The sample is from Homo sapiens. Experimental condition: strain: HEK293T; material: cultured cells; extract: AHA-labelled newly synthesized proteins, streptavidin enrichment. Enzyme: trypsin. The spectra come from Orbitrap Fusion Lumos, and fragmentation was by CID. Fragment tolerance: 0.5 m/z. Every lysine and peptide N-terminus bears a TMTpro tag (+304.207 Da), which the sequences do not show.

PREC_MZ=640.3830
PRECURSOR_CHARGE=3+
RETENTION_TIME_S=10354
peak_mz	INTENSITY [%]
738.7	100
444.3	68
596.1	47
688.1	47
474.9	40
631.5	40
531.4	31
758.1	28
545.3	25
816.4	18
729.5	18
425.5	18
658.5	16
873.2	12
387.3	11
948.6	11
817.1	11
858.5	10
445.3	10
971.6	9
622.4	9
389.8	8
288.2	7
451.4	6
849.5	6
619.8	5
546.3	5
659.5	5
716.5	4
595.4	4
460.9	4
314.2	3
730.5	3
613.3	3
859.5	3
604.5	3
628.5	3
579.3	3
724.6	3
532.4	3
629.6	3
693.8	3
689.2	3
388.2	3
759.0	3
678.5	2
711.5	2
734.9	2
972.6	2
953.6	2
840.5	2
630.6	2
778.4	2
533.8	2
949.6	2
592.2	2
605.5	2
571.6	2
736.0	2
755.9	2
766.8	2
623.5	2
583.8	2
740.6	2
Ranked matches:
#1 QVVM[+15.9949]AVLEALTGVLR	0.99
Molecular formula: C79[13C]7H152N20[15N]2O24S
Mass error: +1.3 ppm
Cleavages seen: 11 of 14
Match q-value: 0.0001
Protein: Importin-4 (IPO4, Q8TEX9)
Protein positions: 766-780
Neutral mass: 1918.127 Da
Residues the ladder does not order: Q1-M4
Interpreted peaks: 738.7 -> b11^2+, 444.3 -> y4, 596.1 -> b8^2+, 688.1 -> b10^2+, 474.9 -> b6^2+, 631.5 -> b9^2+ or b3, 531.4 -> b7^2+, 758.1 -> b12-H2O^2+, 545.3 -> y5, 816.4 -> b13^2+, 729.5 -> y7, 425.5 -> b5^2+, 658.5 -> y6, 873.2 -> b14^2+, 387.3 -> y3, 948.6 -> b6, 858.5 -> y8, 445.3 -> y4 iso1, 971.6 -> y9, 622.4 -> b9-H2O^2+, 389.8 -> b4^2+, 288.2 -> y2, 849.5 -> b5, 546.3 -> y5 iso1, 659.5 -> y6 iso1, 730.5 -> y7 iso1, 859.5 -> y8 iso1, 388.2 -> y3 iso1, 711.5 -> y7-H2O, 972.6 -> y9 iso1, 953.6 -> y9-H2O, 840.5 -> y8-H2O, 778.4 -> b4, 949.6 -> b6 iso1